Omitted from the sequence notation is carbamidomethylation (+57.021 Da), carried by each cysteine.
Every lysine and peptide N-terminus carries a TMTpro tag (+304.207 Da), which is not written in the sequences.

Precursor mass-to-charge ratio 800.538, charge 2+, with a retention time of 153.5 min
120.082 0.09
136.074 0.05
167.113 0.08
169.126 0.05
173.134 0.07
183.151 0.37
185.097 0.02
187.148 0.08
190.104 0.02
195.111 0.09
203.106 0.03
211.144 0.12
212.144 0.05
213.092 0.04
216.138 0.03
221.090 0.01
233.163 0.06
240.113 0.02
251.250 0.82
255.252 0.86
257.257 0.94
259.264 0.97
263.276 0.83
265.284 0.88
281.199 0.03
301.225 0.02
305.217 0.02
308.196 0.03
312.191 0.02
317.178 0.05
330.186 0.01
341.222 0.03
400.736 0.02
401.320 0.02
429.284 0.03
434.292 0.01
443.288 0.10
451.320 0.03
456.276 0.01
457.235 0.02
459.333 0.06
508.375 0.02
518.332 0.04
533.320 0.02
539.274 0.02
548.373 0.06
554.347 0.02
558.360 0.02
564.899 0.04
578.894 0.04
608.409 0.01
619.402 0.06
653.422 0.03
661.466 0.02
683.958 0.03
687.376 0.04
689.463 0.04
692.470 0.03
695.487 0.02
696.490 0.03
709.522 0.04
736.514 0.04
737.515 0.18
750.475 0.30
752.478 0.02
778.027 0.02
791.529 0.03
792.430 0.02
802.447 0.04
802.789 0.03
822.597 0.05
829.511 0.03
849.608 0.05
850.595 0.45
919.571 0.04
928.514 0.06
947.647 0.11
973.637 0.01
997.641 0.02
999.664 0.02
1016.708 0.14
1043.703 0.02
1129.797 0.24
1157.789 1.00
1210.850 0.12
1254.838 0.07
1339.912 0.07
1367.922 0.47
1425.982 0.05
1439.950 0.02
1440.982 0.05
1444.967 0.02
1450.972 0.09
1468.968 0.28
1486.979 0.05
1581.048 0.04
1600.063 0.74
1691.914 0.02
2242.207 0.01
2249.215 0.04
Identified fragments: 443.288 -> y4+, 653.422 -> y6+, 750.475 -> y7+, 737.515 -> b1+, 850.595 -> b2+, 947.647 -> b3+, 1157.789 -> b5+, 1254.838 -> b6+, 1367.922 -> b7+, 1468.968 -> b8+, 1450.972 -> b8-H2O+, 709.522 -> a1+, 822.597 -> a2+, 1129.797 -> a5+, 1440.982 -> a8+, 791.529 -> precursor-H2O++, 1600.063 -> precursor+, 308.196 -> int(LPP), 312.191 -> int(PLT), 518.332 -> int(PPLPL)
Proposed sequence: KLPPLPLTL, almost certain, 99%
Modified residues: only the fixed ones; Intensity explained: 34%; Bond coverage: 7 of 8; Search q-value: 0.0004

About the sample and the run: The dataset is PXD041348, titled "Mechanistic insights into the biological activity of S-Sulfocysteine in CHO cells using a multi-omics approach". The analysed material came from Cricetulus griseus. Experimental condition: run type: fraction series; strain: CHO-K1 GS; material: cells; extract: tryptic peptides, high pH reversed-phase fraction; fraction: fraction 4. The digesting enzyme was trypsin. Acquisition instrument: timsTOF Pro.